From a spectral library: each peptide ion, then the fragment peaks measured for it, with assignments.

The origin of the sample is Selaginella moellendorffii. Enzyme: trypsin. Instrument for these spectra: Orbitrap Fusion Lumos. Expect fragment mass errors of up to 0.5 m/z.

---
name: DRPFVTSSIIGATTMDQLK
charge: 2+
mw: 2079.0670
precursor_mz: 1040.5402
mz: [836.73, 883.85, 884.85, 891.80, 954.44, 964.75, 965.76, 967.99, 974.87, 975.78, 977.90, 979.15, 980.29, 981.34, 983.48, 984.27, 985.28, 986.75, 990.24, 991.12, 994.82, 1001.90, 1003.77, 1004.76, 1005.93, 1008.06, 1010.24, 1013.85, 1015.98, 1018.90, 1019.65, 1020.70, 1021.88, 1023.02, 1023.97, 1025.10, 1025.95, 1028.54, 1031.53, 1032.36, 1046.94, 1047.94, 1072.79, 1077.84, 1078.81, 1088.91, 1103.52, 1116.87, 1117.88, 1173.95, 1174.90, 1244.92, 1245.98, 1251.25, 1346.04, 1347.02, 1448.08, 1578.18, 1579.13, 1693.23, 1694.21, 1695.21, 1809.24, 1810.37]
intensity: [9, 11, 5, 8, 14, 17, 15, 5, 10, 7, 6, 6, 6, 9, 100, 21, 5, 5, 5, 7, 7, 7, 13, 10, 7, 5, 10, 6, 6, 6, 6, 6, 6, 15, 11, 5, 9, 6, 6, 7, 28, 16, 6, 10, 7, 6, 5, 32, 14, 6, 6, 17, 12, 5, 7, 6, 5, 7, 7, 15, 15, 7, 8, 5]
label: ["y7", null, null, null, null, "y9", null, null, null, null, null, null, null, null, "y18^2+", null, null, "b9-NH3", null, null, null, null, "b9", "b9 iso1", null, null, null, null, null, null, null, null, null, null, null, null, null, null, null, null, null, null, null, "y10", "y10 iso1", "a10", null, "b10", "b10 iso1", null, null, "b12", "b12 iso1", null, "b13", null, "y14-H2O", "b15", "b15 iso1", null, null, null, "y17", "y17 iso1"]
How sure: near certain, 99%

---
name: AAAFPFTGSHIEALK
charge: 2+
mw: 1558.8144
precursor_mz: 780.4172
mz: [333.24, 359.28, 360.35, 361.31, 458.41, 460.46, 587.55, 591.69, 600.59, 658.56, 659.55, 674.15, 680.80, 707.61, 709.68, 710.76, 735.16, 736.40, 740.45, 745.18, 755.81, 758.73, 761.87, 762.58, 763.35, 764.40, 766.16, 767.84, 769.54, 770.88, 771.78, 772.58, 773.52, 797.64, 842.72, 843.66, 844.70, 854.69, 855.58, 900.71, 926.75, 955.77, 956.71, 971.78, 972.81, 978.84, 1053.73, 1084.97, 1100.83, 1101.77, 1102.81, 1103.79, 1181.88, 1182.94, 1198.99, 1199.94, 1200.91, 1201.92, 1229.90, 1300.94, 1346.98, 1359.87, 1361.06, 1414.07]
intensity: [5, 6, 3, 3, 4, 3, 3, 7, 54, 4, 3, 28, 3, 2, 14, 4, 2, 3, 3, 3, 3, 3, 10, 79, 8, 4, 2, 5, 3, 7, 7, 3, 2, 3, 4, 4, 3, 11, 3, 4, 5, 11, 8, 3, 2, 2, 3, 4, 7, 4, 7, 3, 4, 3, 6, 100, 39, 4, 3, 3, 3, 3, 2, 4]
label: [null, null, null, null, "b5", "y4", "b6-H2O", null, "y11^2+", null, null, "y12^2+", null, null, "y13^2+", null, null, null, null, null, null, null, null, null, null, null, null, null, null, null, null, null, null, "y7", null, null, null, "y8", "y8 iso1", null, null, "y9", "y9 iso1", null, null, null, null, null, "b11", "b11 iso1", "y10", "y10 iso1", "y11-H2O", null, null, "y11", "y11 iso1", null, "b12", "b13", "y12", null, null, "b14"]
How sure: near certain, 99%

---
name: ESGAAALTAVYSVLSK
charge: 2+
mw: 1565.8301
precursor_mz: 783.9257
mz: [469.37, 533.46, 563.42, 564.40, 582.51, 600.52, 663.09, 664.46, 665.54, 683.56, 696.62, 697.67, 701.59, 705.55, 718.57, 719.63, 728.60, 735.54, 736.60, 753.19, 754.67, 757.62, 762.01, 766.25, 767.09, 771.94, 772.76, 773.71, 774.95, 775.76, 795.70, 796.69, 813.54, 814.66, 853.75, 866.73, 867.73, 868.74, 896.91, 902.73, 903.71, 904.72, 921.96, 951.76, 959.45, 967.79, 968.81, 969.84, 989.79, 1003.80, 1004.84, 1016.90, 1017.83, 1019.42, 1020.26, 1039.93, 1080.90, 1081.89, 1099.82, 1109.89, 1151.95, 1152.88, 1222.96, 1224.00]
intensity: [24, 17, 21, 15, 20, 18, 16, 34, 31, 25, 45, 15, 19, 21, 14, 33, 32, 13, 16, 32, 20, 35, 17, 67, 22, 17, 24, 21, 44, 28, 28, 18, 15, 15, 18, 49, 32, 14, 14, 30, 26, 14, 18, 22, 18, 100, 63, 14, 14, 18, 23, 17, 14, 72, 14, 17, 58, 47, 20, 17, 40, 32, 19, 16]
label: ["b6-H2O", "y5", null, null, "b7-H2O", "b7", null, null, null, "b8-H2O", "y6", "y6 iso1", "b8", null, null, "y15^2+", null, null, null, null, "b9-H2O", null, null, null, null, null, null, null, "prec-H2O^2+", null, "y7", "y7 iso1", null, null, "b10-H2O", "y8", "y8 iso1", null, null, null, null, null, null, null, null, "y9", "y9 iso1", null, null, null, null, null, null, null, null, null, "y10", "y10 iso1", null, null, "y11", "y11 iso1", "y12", "y12 iso1"]
How sure: near certain, 99%

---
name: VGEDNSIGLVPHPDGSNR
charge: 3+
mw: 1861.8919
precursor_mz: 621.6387
mz: [235.27, 391.89, 401.34, 433.38, 440.45, 490.03, 515.37, 539.45, 540.75, 543.63, 546.60, 549.67, 557.62, 567.47, 568.40, 569.83, 575.11, 576.12, 582.90, 584.41, 585.39, 588.80, 599.57, 600.76, 602.56, 603.65, 604.49, 609.45, 610.21, 610.91, 612.21, 613.07, 631.68, 645.48, 646.47, 667.60, 675.18, 680.47, 697.52, 698.47, 715.59, 732.25, 733.18, 753.73, 754.70, 755.61, 780.79, 781.70, 789.80, 790.70, 810.29, 811.15, 845.30, 854.28, 867.63, 868.60, 873.89, 879.62, 880.59, 882.79, 883.59, 885.66, 967.69, 984.79]
intensity: [4, 8, 5, 3, 34, 33, 4, 4, 9, 4, 8, 6, 3, 12, 3, 6, 100, 7, 5, 4, 7, 4, 3, 4, 4, 7, 5, 16, 15, 4, 27, 8, 19, 22, 6, 6, 27, 7, 4, 7, 5, 32, 4, 11, 5, 4, 5, 4, 35, 4, 9, 4, 4, 13, 3, 7, 5, 25, 10, 35, 6, 6, 3, 4]
label: [null, "y7^2+", null, null, "y8^2+", "y9^2+", null, null, null, null, "y10^2+", null, null, null, null, null, "y11^2+", null, null, null, null, null, null, null, null, null, null, null, null, null, null, null, "y12^2+", "y6", "y6 iso1", null, "y13^2+", null, null, null, null, "y14^2+", null, null, null, null, null, null, "y15^2+", null, null, null, null, "y16^2+", null, null, null, "y8", "y8 iso1", "y17^2+", null, null, null, null]
How sure: near certain, 99%

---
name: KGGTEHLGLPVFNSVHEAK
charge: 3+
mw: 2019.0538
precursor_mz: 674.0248
mz: [314.30, 390.89, 433.44, 447.33, 466.29, 495.95, 537.24, 545.46, 564.60, 575.58, 592.59, 593.65, 600.43, 610.31, 612.70, 618.79, 619.47, 625.24, 631.56, 633.54, 634.76, 639.23, 641.24, 642.20, 643.26, 651.71, 652.61, 654.78, 655.64, 656.56, 657.49, 658.52, 659.44, 660.64, 661.78, 662.47, 663.28, 664.65, 665.66, 753.55, 760.79, 780.69, 784.55, 799.78, 805.64, 806.33, 810.49, 821.16, 827.35, 828.53, 831.79, 837.80, 844.93, 848.81, 893.71, 894.65, 902.24, 931.72, 932.70, 946.97, 947.75, 949.30, 1127.80, 1128.88]
intensity: [16, 25, 19, 30, 17, 13, 13, 24, 100, 16, 27, 17, 18, 29, 14, 18, 21, 19, 26, 16, 23, 19, 31, 51, 22, 17, 23, 22, 40, 61, 18, 20, 31, 17, 25, 30, 27, 87, 69, 14, 14, 14, 24, 17, 34, 15, 23, 16, 14, 14, 26, 29, 14, 14, 77, 23, 32, 45, 17, 51, 17, 19, 48, 23]
label: [null, "b8^2+", null, "b9^2+", null, "b10^2+", null, "b11^2+", "y10^2+", null, null, null, null, null, null, null, null, null, null, null, null, null, null, null, null, null, "y6-H2O", null, null, null, null, null, null, null, null, null, null, null, null, null, null, "b8", "y7", null, null, null, null, null, null, null, null, "b16^2+", null, null, "b9", "b9 iso1", "b17^2+", "y8", "y8 iso1", "y18^2+", null, null, "y10", "y10 iso1"]
How sure: near certain, 99%